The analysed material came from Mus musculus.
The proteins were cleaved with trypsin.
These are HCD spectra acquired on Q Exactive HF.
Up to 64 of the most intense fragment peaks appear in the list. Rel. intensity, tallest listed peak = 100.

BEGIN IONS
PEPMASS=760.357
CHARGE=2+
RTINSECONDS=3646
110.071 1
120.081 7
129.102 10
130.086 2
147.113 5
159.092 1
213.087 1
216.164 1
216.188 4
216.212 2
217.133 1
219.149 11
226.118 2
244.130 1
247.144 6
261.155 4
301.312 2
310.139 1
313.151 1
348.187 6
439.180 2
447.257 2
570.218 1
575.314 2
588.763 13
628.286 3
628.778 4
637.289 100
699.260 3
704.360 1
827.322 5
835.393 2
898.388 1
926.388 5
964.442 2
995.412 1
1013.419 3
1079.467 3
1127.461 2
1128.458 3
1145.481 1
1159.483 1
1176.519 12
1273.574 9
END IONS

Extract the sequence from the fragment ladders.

The 2+ precursor ion, m/z 760.357, has neutral mass 1518.699 Da.

The y ladder begins at 19.018 (water plus a proton) and is read from the C-terminus:
y1 147.113: +128.095 = K
y2 261.155: +114.042 = N
y3 348.187: +87.032 = S
y4 447.257: +99.070 = V
y5 575.314: +128.057 = Q
y6 704.360: +129.046 = E
y7 835.393: +131.033 = M
y8 964.442: +129.049 = E
y9 1079.467: +115.025 = D
y10 1176.519: +97.052 = P
y11 1273.574: +97.055 = P
Remainder from the last y ion to MH+: 246.13 = a gap that could be F + V

Combined: [246.13 Da]PPDEMEQVSNK. These steps give only the mass of each gap.

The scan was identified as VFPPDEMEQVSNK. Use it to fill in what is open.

VF accounts for the 246.13 gap (calc. 246.137).
Whole peptide: calculated 1518.702 Da, measured 1518.699.

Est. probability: 99%
Matched peaks:
637.289,y11++
588.763,y10++
1176.519,y10+
219.149,a2+
129.102,y1-H2O+
1273.574,y11+
120.081,imm F
348.187,y3+
247.144,b2+
147.113,y1+
261.155,y2+
628.778,y11-NH3++
1079.467,y9+
628.286,y11-H2O++
699.260,int PPDEME
130.086,y1-NH3+
835.393,y7+
439.180,int PPDE
964.442,y8+
575.314,y5+
447.257,y4+
310.139,int PPD
570.218,int PPDEM
704.360,y6+
244.130,y2-NH3+
213.087,int PD
1159.483,y10-NH3+